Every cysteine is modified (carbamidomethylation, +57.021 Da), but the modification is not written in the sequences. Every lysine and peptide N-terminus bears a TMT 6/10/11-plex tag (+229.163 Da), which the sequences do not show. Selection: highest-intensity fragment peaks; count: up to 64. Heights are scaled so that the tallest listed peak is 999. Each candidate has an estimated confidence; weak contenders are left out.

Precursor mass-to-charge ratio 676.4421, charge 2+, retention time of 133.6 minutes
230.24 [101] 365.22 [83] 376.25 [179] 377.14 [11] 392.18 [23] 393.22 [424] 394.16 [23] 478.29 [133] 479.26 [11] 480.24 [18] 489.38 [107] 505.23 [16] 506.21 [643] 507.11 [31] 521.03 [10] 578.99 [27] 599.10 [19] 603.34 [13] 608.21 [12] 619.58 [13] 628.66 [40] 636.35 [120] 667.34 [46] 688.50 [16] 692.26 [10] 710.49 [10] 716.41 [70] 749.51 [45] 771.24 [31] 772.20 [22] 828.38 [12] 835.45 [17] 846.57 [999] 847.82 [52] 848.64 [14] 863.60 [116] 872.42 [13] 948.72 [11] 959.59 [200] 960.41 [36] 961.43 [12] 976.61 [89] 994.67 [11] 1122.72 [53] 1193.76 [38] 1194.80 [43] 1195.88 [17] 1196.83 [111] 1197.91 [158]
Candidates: {"YLPLFIK": "firm"}
PTMs: only the fixed ones | Mass error: +1.2 ppm | Neutral mass: 1350.870 Da | Peptide ends: one end was not made by the enzyme | Stretches of unproven order: none
Peak identities:
* 365.22 = a1
* 376.25 = y1
* 377.14 = y1 isotope
* 393.22 = b1
* 394.16 = b1 isotope
* 478.29 = a2
* 489.38 = y2
* 506.21 = b2
* 507.11 = b2 isotope
* 636.35 = y3
* 667.34 = precursor-18(2+)
* 716.41 = b4
* 749.51 = y4
* 846.57 = y5
* 863.60 = b5
* 959.59 = y6
* 960.41 = y6 isotope
* 976.61 = b6

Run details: The sample was obtained from Paratrimastix pyriformis. Recorded for this sample: material: cells; tmt channels: differential centrifugation subcellular fractions (LOPIT). Protein digestion was performed with trypsin. The fragmentation method was CID, and the measurements were made on Orbitrap Fusion. Fragment m/z values are accurate only to about 0.5.